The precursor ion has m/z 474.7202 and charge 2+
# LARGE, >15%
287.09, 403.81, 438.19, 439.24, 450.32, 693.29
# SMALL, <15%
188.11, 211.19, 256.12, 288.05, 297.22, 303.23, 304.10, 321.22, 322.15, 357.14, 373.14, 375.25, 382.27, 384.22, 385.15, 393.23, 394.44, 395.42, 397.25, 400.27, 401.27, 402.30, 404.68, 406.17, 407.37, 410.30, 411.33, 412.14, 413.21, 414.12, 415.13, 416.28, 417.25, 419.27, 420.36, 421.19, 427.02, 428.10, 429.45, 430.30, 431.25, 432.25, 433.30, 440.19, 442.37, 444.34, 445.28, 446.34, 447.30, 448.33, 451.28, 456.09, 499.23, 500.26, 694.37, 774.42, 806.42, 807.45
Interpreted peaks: 303.23 [y2], 450.32 [y3], 693.29 [y4], 806.42 [y5], 403.81 [y5^2], 439.24 [y6^2], 256.12 [b3], 499.23 [b4], 774.42 [b6], 433.30 [y3-NH3], 451.28 [y3 M+1], 500.26 [b4 M+1], 694.37 [y4 M+1]
Rank 1: AALY[Phospho]FQR
ID confidence: 0.99
Other contenders: none in contention
Modified residues: phosphorylation on Y4
Monoisotopic mass: 947.4266 Da
Mass error: -0.8 ppm
Explained intensity: 47%
Protein: Cell division cycle protein 23 homolog (CDC23, Q9UJX2)
Taxon: Homo sapiens
Neutral mass: 947.426 Da
Order not fixed by the main ion series: none

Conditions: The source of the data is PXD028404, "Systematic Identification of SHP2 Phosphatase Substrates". This sample is of Homo sapiens origin. Conditions of this sample: strain: HEK293 SHP2 knockout; material: cells; genotype: SHP2 C459S/D425A substrate-trapping mutant; treatment: EGF; extract: global, PT66 phosphotyrosine antibody and PolyMAC enrichment. Protein digestion was performed with trypsin. Measured on LTQ Orbitrap Velos (CID). Fragment masses are of low resolution, good to about 0.5 m/z.